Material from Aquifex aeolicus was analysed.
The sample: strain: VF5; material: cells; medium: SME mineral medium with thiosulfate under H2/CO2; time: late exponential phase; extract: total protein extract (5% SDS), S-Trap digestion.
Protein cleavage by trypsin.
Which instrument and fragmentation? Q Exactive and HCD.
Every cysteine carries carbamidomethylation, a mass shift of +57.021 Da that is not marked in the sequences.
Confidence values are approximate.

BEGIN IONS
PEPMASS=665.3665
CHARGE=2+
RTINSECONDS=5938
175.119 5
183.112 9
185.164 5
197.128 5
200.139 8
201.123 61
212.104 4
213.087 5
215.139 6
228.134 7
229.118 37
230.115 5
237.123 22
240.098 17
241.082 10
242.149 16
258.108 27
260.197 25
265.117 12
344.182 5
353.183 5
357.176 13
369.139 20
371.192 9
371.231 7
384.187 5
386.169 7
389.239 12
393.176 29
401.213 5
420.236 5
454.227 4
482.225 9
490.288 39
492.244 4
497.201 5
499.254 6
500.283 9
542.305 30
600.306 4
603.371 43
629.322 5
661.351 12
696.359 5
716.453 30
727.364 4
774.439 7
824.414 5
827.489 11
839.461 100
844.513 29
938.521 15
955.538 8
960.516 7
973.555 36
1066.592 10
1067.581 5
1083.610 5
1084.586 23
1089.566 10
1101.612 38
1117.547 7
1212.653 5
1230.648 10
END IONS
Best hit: VEQEQILTELK, probability 99%
Molecular formula: C58H100N14O21
Error: -0.2 ppm
Share of listed intensity explained: 61%
Backbone bonds with an ion: 9 of 10
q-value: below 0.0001
From protein: Small ribosomal subunit protein bS21 (rpsU, O67028)
Species: Aquifex aeolicus
Observed mass: 1328.718 Da
Residues whose order the peaks leave open: L10-K11
Peaks accounted for:
| m/z | ion |
|---|---|
| 201.123 | a2 |
| 603.371 | y5 |
| 490.288 | y4 |
| 1101.612 | y9 |
| 229.118 | b2 |
| 973.555 | y8 |
| 716.453 | y6 |
| 542.305 | y9-H2O²⁺ |
| 844.513 | y7 |
| 258.108 | internal-EQ |
| 260.197 | y2 |
| 1084.586 | y9-NH3 |
| 240.098 | internal-EQ-H2O |
| 242.149 | internal-QI |
| 357.176 | b3 |
| 389.239 | y3 |
| 827.489 | y7-NH3 |
| 1230.648 | y10 |
| 371.192 | internal-EQI |
| 955.538 | y8-H2O |
| 386.169 | internal-QEQ |
| 371.231 | y3-H2O |
| 499.254 | internal-QEQI |
| 215.139 | internal-LT |
| 1212.653 | y10-H2O |
| 197.128 | internal-LT-H2O |
| 1083.610 | y9-H2O |
| 230.115 | internal-EQ-CO |
| 344.182 | internal-LTE |
| 353.183 | internal-EQI-H2O |
| 727.364 | b6 |